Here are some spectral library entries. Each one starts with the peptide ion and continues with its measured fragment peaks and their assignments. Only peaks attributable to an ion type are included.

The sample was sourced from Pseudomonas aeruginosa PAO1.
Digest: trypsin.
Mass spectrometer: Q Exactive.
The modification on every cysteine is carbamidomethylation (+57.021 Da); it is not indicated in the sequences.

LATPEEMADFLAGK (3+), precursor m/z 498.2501
185.13 204 b2
204.13 419 y2
275.17 999 y3
356.14 470 PEE internal
388.25 322 y4
535.32 360 y5
650.34 333 y6
721.39 491 y7
How sure: near certain, 99%

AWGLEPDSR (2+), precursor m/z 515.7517
159.09 100 imm. W
171.11 77 GL internal
175.12 107 y1
230.13 387 a2
258.12 269 b2
262.15 765 y2
457.20 119 y4-17
474.23 454 y4
603.27 235 y5
773.38 999 y7
How sure: near certain, 99%

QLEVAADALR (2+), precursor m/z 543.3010
158.09 82 y1-17
171.11 80 VA internal
175.12 484 y1
214.15 309 a2
224.14 271 b2-18
225.12 238 b2-17
242.15 116 b2
258.11 81 AAD internal
271.18 73 y2-17
353.18 188 b3-18
354.16 301 b3-17
359.24 454 y3
371.19 113 b3
452.25 72 b4-18
474.27 200 y4
534.30 355 p-18^2
545.30 367 y5
616.34 999 y6
715.41 576 y7
826.44 106 y8-18
844.45 741 y8
957.53 92 y9
How sure: near certain, 99%